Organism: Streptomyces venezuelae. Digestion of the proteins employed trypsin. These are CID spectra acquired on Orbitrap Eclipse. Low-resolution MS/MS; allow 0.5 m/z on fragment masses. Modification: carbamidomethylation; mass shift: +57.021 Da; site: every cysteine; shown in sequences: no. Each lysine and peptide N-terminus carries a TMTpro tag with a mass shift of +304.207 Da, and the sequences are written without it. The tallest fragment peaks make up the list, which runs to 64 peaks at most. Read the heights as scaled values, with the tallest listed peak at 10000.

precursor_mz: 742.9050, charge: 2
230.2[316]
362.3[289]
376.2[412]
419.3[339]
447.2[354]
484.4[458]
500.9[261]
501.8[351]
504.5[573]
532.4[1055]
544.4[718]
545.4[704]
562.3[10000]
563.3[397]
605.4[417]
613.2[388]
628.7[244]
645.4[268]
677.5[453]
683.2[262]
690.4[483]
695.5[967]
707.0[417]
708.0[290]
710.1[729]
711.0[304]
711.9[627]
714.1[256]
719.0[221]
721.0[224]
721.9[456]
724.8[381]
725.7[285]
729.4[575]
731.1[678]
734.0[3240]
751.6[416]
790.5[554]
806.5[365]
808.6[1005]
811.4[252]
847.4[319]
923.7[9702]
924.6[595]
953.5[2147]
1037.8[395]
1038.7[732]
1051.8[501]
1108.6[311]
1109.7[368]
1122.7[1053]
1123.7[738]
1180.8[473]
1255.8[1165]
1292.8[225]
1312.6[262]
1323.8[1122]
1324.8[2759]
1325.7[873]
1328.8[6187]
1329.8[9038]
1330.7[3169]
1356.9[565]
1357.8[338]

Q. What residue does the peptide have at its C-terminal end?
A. Residue: arginine (R).

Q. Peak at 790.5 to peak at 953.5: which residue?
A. The observed gap, 163.0, agrees with the residue mass of tyrosine (Y), 163.1.

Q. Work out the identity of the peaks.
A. 562.3 [y5] | 790.5 [y7 +LD] | 953.5 [y8 +Y] | 362.3 [b1 +G] | 419.3 [b2 +G] | 532.4 [b3 +I] | 695.5 [b4 +Y] | 808.6 [b5 +L] | 923.7 [b6 +D] | 1051.8 [b7 +Q] | 1122.7 [b8 +A] | 544.4 [y5-H2O] | 677.5 [b4-H2O] | 1292.8 [b10-H2O] | 504.5 [a3] | 734.0 [precursor-H2O++] | 563.3 [y5 isotope] | 924.6 [b6 isotope]

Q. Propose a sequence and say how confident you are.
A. GGIYLDQASTR, probability 99%

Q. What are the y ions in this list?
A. y5, y7 and y8.

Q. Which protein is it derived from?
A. DUF5667 domain-containing protein (DEJ46_22505, A0A5P2ATK3), residues 171 to 181.